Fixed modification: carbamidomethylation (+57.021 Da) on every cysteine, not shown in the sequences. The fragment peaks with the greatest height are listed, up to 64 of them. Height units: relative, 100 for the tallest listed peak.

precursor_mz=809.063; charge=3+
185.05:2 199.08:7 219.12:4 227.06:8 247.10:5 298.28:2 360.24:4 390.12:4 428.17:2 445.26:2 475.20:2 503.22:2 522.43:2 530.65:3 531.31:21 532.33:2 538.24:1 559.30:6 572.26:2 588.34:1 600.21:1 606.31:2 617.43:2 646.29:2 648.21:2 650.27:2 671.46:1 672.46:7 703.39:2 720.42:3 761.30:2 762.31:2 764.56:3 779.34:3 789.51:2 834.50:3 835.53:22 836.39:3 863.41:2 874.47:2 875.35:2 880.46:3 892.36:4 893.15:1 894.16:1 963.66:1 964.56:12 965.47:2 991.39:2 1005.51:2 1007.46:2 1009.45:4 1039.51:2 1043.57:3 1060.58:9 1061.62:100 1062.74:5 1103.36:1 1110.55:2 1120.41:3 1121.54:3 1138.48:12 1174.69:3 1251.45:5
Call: VFIMDNCEELIPEYLNFIR[+10.0083] - 0.99
Calculated monoisotopic mass: 2424.1733 Da | Matched intensity: 71% | Backbone bonds with an ion: 14 of 18 | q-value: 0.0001 | Precursor neutral mass: 2424.167 Da
Ions assigned:
1061.62  y8+
835.53  y6+
531.31  y8++
1138.48  b9+
964.56  y7+
672.46  y5+
559.30  y4+
1062.74  y8+ 13C
1251.45  b10+
247.10  b2+
219.12  a2+
360.24  b3+
1009.45  b8+
720.42  b6+
880.46  b7+
1043.57  y8-H2O+
1174.69  y9+
1120.41  b9-H2O+
836.39  y6+ 13C
764.56  y12-H2O++
703.39  b6-NH3+
606.31  b5+
185.05  y1+
965.47  y7+ 13C

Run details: This sample is of Homo sapiens origin. Digested with trypsin. Instrument and fragmentation method: Orbitrap Ascend, HCD. Low-resolution MS/MS; allow 0.5 m/z on fragment masses.